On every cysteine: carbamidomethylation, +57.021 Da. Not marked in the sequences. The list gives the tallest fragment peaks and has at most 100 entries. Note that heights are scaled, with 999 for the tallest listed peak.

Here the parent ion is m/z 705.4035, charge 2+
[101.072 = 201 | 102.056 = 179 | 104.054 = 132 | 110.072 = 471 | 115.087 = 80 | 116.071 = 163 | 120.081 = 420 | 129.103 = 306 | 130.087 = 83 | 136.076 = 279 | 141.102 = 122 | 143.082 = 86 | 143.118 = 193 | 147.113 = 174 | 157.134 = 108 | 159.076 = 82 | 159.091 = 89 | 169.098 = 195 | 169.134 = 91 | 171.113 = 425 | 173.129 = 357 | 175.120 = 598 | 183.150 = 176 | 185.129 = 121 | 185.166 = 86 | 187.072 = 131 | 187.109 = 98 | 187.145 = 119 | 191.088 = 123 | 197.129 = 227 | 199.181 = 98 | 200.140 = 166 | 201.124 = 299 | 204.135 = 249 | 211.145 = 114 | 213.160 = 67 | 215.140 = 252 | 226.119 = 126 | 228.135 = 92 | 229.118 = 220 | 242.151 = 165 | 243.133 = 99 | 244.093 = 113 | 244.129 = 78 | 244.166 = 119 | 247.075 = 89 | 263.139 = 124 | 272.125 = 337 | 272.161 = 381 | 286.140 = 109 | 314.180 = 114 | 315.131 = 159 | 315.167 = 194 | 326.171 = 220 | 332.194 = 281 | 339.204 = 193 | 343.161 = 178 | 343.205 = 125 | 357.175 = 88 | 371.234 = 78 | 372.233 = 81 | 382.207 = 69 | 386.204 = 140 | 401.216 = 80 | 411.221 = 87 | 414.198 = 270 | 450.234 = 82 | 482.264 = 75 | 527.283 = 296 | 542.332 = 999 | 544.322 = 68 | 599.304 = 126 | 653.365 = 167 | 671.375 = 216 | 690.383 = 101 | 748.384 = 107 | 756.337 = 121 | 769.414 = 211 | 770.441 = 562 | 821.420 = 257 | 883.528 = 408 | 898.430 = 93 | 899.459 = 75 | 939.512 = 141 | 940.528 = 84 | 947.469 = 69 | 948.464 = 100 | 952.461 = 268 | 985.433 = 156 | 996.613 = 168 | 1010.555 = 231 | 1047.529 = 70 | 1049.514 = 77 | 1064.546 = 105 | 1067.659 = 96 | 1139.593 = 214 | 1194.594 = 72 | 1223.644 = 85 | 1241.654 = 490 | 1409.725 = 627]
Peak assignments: y1 +K at 147.113 | y2 +G at 204.135 | y3 +Q at 332.194 | y5 +PI at 542.332 | y6 +E at 671.375 | y7 +V at 770.441 | y8 +I at 883.528 | y9 +L at 996.613 | y10 +A at 1067.659 | b3 +GDV at 272.125 | b4 +A at 343.161 | b5 +A at 414.198 | b6 +L at 527.283 | y1-18 at 129.103 | y1-17 at 130.087 | y2-17 at 187.109 | y3-17 at 315.167 | y6-18 at 653.365 | a3 at 244.129 | a5 at 386.204 | VAA internal at 242.151 | DVA internal at 286.140 | VEP internal at 326.171 | PIQ internal at 339.204 | DVAA internal at 357.175 | Imm-Q at 101.072 | Imm-E at 102.056
Rank 1: GDVAALIVEPIQGK, probability 99%
Formula: C63H108N16O20 | Theoretical neutral mass: 1408.7926 Da | Share of listed intensity explained: 35% | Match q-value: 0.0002 | Protein: Putrescine aminotransferase (patA1, A0ABY3YVX3) | Residues: 195-208 | Species: Streptomyces rimosus | Observed mass: 1408.792 Da

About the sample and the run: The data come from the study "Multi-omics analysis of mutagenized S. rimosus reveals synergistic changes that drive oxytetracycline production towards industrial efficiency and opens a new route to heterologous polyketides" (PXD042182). Sampled organism(s): Streptomyces rimosus subsp. rimosus. The sample: material: cells. Digestion: trypsin. Instrument = Q Exactive HF. The software merged each recognised isotope cluster into one peak at charge 1.